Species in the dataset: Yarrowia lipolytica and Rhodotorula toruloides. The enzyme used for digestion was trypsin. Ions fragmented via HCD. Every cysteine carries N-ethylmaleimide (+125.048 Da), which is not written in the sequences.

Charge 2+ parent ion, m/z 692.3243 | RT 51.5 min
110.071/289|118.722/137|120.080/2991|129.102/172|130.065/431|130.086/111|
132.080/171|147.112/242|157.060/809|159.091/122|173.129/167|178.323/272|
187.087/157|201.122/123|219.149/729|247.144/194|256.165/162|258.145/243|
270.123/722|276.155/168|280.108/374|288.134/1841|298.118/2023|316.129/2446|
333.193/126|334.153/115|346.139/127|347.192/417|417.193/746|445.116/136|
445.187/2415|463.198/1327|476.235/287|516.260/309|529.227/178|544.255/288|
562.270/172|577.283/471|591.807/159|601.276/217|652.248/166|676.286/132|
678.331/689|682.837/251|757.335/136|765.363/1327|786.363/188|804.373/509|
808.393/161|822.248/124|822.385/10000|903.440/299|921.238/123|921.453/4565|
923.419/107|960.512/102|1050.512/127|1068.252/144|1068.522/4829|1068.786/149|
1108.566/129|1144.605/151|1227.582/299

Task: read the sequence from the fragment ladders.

The precursor at m/z 692.3243 with charge 2+ has a neutral mass of 1382.634 Da.

Starting from water plus a proton (19.018), the y series reads from the C-terminus:
y1 147.112: +128.094 = K
y2 276.155: +129.043 = E
y3 347.192: +71.037 = A
y4 476.235: +129.043 = E
y5 577.283: +101.048 = T
y6 678.331: +101.048 = T
y7 765.363: +87.032 = S
y8 822.385: +57.022 = G
y9 921.453: +99.068 = V
y10 1068.522: +147.069 = F
From the end of the y ladder to the whole peptide (MH+): 315.12 = a gap, perhaps E + W

b series, N-terminal end first, starting from the mass of a proton (1.007):
b2 316.129: +315.122 = a gap, perhaps E + W
b3 463.198: +147.069 = F
b4 562.270: +99.072 = V

Reading, N- to C-terminus: [315.122 Da]FVGSTTEAEK (unresolved stretches are given as masses).

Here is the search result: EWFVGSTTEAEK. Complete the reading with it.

EW weighs 315.122, for the gap of 315.122.
Whole peptide: calculated 1382.635 Da, measured 1382.634.

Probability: 99%
Peaks accounted for: 120.080 imm F, 129.102 y1-18, 130.086 y1-17, 147.112 y1, 159.091 imm W, 219.149 internal FV-28, 247.144 internal FV, 258.145 y2-18, 276.155 y2, 288.134 a2, 298.118 b2-18, 316.129 b2, 334.153 internal WF, 347.192 y3, 445.187 b3-18, 463.198 b3, 476.235 y4, 544.255 b4-18, 562.270 b4, 577.283 y5, 601.276 b5-18, 678.331 y6, 765.363 y7, 804.373 y8-18, 822.385 y8, 903.440 y9-18, 921.453 y9, 1050.512 y10-18, 1068.522 y10